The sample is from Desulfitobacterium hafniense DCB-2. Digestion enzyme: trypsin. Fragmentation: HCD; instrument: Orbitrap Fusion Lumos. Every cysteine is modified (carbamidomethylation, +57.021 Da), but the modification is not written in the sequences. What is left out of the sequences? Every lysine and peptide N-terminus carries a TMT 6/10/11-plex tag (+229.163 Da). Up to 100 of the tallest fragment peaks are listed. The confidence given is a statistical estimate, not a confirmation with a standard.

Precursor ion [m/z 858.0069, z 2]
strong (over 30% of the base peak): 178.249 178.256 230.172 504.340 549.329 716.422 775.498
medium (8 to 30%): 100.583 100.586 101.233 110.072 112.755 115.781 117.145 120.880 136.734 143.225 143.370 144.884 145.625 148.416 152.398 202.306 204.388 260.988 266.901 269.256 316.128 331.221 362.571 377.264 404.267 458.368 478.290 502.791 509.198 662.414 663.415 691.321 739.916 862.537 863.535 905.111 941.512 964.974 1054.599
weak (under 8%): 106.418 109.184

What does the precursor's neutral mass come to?
Computed: 1713.999 Da. Method: (m/z − 1.00728) × 2.

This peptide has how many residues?
A total of 12 residues.

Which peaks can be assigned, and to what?
110.072 = Imm-H; 230.172 = whole tag; 331.221 = b1; 478.290 = b2; 504.340 = y3; 549.329 = b3; 662.414 = b4; 716.422 = y5; 775.498 = b5; 862.537 = b6

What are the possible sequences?
TFAIISHPDAGK (prob. 99%)

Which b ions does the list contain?
b1, b2, b3, b4, b5 and b6.

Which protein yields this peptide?
Peptide chain release factor 3 (prfC, B8G1M0), residues 14 to 25.

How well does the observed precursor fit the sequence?
A theoretical m/z of 857.9983 puts the error at +10.1 ppm.

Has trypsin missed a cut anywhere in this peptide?
The peptide contains none.